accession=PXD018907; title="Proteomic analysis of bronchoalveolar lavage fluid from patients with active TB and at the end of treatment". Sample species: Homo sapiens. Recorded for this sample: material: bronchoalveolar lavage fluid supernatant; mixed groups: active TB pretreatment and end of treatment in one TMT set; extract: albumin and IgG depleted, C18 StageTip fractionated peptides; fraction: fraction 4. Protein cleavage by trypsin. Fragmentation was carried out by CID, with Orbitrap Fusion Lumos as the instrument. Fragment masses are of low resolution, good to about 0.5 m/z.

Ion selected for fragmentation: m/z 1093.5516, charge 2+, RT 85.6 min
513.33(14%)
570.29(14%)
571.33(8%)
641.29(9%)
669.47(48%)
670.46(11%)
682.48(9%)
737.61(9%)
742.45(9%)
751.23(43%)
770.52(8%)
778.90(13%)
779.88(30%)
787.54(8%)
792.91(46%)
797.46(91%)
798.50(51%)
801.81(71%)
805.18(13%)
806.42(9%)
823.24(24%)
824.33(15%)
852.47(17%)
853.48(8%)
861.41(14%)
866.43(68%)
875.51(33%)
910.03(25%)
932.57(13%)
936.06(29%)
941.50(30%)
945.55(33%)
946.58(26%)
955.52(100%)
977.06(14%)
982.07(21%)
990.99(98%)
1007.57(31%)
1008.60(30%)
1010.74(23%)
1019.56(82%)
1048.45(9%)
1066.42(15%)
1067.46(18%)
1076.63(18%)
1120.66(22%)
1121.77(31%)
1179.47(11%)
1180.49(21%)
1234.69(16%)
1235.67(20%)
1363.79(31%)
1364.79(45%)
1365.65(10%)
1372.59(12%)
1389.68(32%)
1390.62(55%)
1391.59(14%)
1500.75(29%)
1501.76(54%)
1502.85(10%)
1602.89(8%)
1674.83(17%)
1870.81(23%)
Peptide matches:
  [TMT6plex]-SPVGVQPILNEHTFC[Carbamidomethyl]AGM (confident, 99%)
Mods: a TMT 6/10/11-plex tag on the N-terminus and carbamidomethylation on C15; Error: +1.1 ppm; Explained intensity: 32%; Bonds covered: 10 of 17; Protein: Haptoglobin (HP, P00738); Neutral mass: 2185.089 Da; Cleavage: one end was not made by the enzyme
Fragment annotation: 513.33 is b3+, 570.29 is b4+, 669.47 is b5+, 670.46 is b5+ isotope, 797.46 is b6+, 798.50 is b6+ isotope, 823.24 is y7+, 824.33 is y7+ isotope, 990.99 is b16++, 1007.57 is b8+, 1048.45 is y9-H2O+, 1066.42 is y9+, 1120.66 is b9+, 1179.47 is y10+, 1234.69 is b10+, 1363.79 is b11+, 1372.59 is y12-NH3+, 1389.68 is y12+, 1500.75 is b12+